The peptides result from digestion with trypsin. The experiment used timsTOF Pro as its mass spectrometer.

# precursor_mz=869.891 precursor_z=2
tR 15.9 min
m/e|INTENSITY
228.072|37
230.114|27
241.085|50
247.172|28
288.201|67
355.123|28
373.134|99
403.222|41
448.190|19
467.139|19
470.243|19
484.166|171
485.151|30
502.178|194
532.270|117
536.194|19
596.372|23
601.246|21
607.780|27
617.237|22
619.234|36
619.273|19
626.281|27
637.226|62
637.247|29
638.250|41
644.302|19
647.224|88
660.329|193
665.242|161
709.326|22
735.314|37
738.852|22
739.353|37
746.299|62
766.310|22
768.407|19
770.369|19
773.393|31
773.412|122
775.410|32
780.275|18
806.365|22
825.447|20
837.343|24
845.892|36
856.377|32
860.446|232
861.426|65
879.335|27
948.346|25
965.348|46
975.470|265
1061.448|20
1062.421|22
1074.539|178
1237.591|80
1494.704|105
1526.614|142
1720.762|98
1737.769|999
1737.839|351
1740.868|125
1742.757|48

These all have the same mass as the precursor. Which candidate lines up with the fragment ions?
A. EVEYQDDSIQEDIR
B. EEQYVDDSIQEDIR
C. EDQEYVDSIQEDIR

EDQEYVDSIQEDIR, labeled C. b and y ions matched to peaks: 8 for A, 8 for B and 14 for C.

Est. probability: 99%
Identified fragments: 288.201 -> y2, 403.222 -> y3, 532.270 -> y4, 660.329 -> y5, 773.412 -> y6, 860.446 -> y7, 975.470 -> y8, 1074.539 -> y9, 1237.591 -> y10, 1494.704 -> y12, 373.134 -> b3, 502.178 -> b4, 665.242 -> b5, 879.335 -> b7, 738.852 -> y12-H2O^2+, 355.123 -> b3-H2O, 484.166 -> b4-H2O, 485.151 -> b4-NH3, 647.224 -> b5-H2O, 746.299 -> b6-H2O, 948.346 -> b8-H2O, 1061.448 -> b9-H2O, 1062.421 -> b9-NH3, 637.247 -> a5, 536.194 -> internal DQEY, 739.353 -> y12-H2O^2+ iso1